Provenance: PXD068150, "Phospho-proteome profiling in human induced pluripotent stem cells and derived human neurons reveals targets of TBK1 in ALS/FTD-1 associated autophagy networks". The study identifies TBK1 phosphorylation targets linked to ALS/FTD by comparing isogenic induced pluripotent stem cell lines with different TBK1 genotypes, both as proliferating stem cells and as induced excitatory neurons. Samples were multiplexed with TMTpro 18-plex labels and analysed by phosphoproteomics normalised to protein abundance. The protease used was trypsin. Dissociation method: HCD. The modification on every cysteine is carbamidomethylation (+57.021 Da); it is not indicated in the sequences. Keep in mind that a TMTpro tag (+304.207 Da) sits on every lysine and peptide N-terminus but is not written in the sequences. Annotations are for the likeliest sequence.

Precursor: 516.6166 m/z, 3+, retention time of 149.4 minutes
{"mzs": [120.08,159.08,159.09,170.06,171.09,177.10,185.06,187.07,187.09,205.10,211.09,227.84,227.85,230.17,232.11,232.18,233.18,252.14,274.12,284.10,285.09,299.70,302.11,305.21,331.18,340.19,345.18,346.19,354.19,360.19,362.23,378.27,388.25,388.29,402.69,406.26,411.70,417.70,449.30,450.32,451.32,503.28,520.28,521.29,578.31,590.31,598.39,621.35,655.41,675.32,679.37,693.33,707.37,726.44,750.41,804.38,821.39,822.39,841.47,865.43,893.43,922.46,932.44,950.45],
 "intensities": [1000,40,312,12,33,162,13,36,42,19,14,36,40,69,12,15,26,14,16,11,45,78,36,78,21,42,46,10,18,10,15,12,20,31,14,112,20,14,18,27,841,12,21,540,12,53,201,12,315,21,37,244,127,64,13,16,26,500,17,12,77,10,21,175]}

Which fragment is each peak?
imm(F): 120.08
DA-CO internal: 159.08
imm(W): 159.09
GF-CO internal: 177.10
DA internal: 187.07
GF internal: 205.10
DW-CO internal: 274.12
y(2)²⁺: 299.70
DW internal: 302.11
tag ion: 305.21
a(1): 378.27
b(1): 406.26
y(1): 451.32
b(2)-H2O: 503.28
b(2): 521.29
y(2): 598.39
y(3): 655.41
a(3): 679.37
b(3): 707.37
y(4): 726.44
b(4)-H2O: 804.38
b(4): 822.39
y(5): 841.47
a(5): 865.43
b(5): 893.43
a(6): 922.46
b(6)-H2O: 932.44
b(6): 950.45

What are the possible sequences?
  TDWDAGFK [0.99]

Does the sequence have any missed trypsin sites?
Zero missed sites.

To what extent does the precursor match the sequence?
Error in ppm: +0.2 (calculated m/z 516.6165).

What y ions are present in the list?
y1, y2, y3, y4 and y5.

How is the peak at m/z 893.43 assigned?
You are looking at b(5) at m/z 893.43, which corresponds to the first 5 residues (TDWDA), charge 1+.